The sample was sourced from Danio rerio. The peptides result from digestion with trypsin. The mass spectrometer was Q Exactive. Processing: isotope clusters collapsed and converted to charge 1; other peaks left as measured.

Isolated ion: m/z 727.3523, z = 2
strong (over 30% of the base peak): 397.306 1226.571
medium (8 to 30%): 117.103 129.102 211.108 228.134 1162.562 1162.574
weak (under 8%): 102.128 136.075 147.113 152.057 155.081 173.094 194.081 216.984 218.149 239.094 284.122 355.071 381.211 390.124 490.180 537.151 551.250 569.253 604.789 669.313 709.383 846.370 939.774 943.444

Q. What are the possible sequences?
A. {"VQPGESM(+15.99)TQVYAK": 0.99}

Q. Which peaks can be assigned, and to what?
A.
- y1-H2O+, 129.10
- imm Y, 136.08
- y1+, 147.11
- internal-PG, 155.08
- b2-NH3+, 211.11
- y2+, 218.15
- b2+, 228.13
- internal-PGE, 284.12
- y3+, 381.21
- y11-H2O++, 604.79
- y12-NH3++, 669.31
- y6+, 709.38
- b8+, 846.37
- y8+, 943.44
- y11-CH4SO+, 1162.57
- y11+, 1226.57

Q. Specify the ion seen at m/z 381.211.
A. It is y3+ at m/z 381.211: the last 3 residues (YAK), charge 1+.

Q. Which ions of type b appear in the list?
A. b2 and b8.